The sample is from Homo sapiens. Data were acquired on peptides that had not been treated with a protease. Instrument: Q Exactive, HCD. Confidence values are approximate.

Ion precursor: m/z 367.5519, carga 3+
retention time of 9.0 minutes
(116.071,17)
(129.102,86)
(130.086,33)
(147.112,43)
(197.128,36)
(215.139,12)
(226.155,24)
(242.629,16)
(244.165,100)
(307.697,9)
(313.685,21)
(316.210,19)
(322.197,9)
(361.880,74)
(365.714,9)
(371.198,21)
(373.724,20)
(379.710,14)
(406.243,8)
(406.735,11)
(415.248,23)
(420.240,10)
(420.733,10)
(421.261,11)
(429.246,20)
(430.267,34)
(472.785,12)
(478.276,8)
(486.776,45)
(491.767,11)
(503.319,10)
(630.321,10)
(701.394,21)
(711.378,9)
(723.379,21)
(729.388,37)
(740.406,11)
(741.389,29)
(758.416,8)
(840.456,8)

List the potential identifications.
KTRDGLSVPK
How sure: 99%

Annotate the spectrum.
[(244.165, "y2"), (129.102, "y1-H2O"), (361.880, "precursor-NH3³⁺"), (486.776, "y9²⁺"), (147.112, "y1"), (197.128, "internal VP"), (430.267, "y4"), (130.086, "y1-NH3"), (741.389, "b7-NH3"), (226.155, "y2-H2O"), (371.198, "b7-NH3²⁺"), (429.246, "b8²⁺"), (242.629, "b4-NH3²⁺"), (379.710, "b7²⁺"), (740.406, "b7-H2O"), (420.733, "b8-NH3²⁺"), (420.240, "b8-H2O²⁺"), (758.416, "b7"), (840.456, "b8-NH3")]

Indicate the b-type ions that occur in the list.
b7 and b8.

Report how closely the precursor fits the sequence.
We calculate m/z 367.5523, so the error is -1.0 ppm.

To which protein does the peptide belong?
UPF0688 protein C1orf174 (C1orf174, Q8IYL3), residues 134 to 143.

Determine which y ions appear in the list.
y1, y2, y4 and y9.